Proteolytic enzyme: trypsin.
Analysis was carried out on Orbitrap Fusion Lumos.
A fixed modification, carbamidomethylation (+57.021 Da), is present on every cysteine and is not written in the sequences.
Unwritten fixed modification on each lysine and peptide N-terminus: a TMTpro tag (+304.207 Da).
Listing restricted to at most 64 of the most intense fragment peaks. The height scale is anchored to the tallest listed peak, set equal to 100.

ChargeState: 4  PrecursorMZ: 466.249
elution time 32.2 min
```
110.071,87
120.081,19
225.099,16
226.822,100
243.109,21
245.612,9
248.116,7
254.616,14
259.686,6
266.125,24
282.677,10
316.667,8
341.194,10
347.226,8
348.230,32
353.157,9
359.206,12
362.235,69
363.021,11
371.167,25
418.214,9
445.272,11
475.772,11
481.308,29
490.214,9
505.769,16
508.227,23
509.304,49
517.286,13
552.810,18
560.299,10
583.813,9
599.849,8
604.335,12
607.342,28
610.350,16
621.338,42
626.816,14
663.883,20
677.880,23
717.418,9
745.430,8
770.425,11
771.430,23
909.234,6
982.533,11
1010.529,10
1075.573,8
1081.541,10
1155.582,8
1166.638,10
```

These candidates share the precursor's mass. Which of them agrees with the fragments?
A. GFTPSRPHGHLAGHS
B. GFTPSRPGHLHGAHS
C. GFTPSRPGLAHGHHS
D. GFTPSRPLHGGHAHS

Select B (GFTPSRPGHLHGAHS). Matched b and y ions: 10 for A, 14 for B, 9 for C and 11 for D.

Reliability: near certain
Peak labels:
| m/z | ion |
|---|---|
| 243.11 | y2 |
| 371.17 | y4 |
| 508.23 | y5 |
| 254.62 | y5(2+) |
| 1155.58 | y11 |
| 626.82 | y12(2+) |
| 418.21 | y12(3+) |
| 362.24 | b1 |
| 509.30 | b2 |
| 610.35 | b3 |
| 475.77 | b6(2+) |
| 552.81 | b8(2+) |
| 621.34 | b9(2+) |
| 677.88 | b10(2+) |
| 225.10 | y2-H2O |
| 353.16 | y4-H2O |
| 490.21 | y5-H2O |
| 245.61 | y5-H2O(2+) |
| 481.31 | a2 |
| 266.13 | int. HGA |
| 341.19 | int. PSR |
| 110.07 | immonium H |
| 120.08 | immonium F |